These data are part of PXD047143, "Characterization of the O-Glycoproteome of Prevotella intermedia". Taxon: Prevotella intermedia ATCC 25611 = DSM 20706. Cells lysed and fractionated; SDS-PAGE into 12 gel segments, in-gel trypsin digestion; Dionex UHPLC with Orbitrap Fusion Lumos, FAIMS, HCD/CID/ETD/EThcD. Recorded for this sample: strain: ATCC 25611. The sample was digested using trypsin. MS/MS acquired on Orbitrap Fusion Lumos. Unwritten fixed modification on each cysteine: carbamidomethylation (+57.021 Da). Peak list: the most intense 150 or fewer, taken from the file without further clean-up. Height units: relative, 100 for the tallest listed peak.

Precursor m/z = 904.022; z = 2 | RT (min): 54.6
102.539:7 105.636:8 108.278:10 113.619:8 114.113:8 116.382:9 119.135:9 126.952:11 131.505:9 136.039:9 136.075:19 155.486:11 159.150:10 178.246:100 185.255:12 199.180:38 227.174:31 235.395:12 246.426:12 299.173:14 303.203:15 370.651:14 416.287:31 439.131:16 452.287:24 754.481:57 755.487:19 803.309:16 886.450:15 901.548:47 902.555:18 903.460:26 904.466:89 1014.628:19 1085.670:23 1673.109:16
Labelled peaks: 303.203 (y3), 416.287 (y4), 754.481 (y8), 901.548 (y9), 1014.628 (y10), 1085.670 (y11), 227.174 (b2), 199.180 (a2), 452.287 (int PAGIL), 136.075 (immonium Y), 755.487 (y8 13C), 902.555 (y9 13C)
Proposed peptide: IITSGYSAIFPAGILVGK (fairly confident, 90%)
PTMs: none
Formula: C86H139N19O23
Backbone bonds with an ion: 7 of 17
Neutral mass: 1806.029 Da
Residues the ladder does not order: T3-S7, P11-I14, V16-K18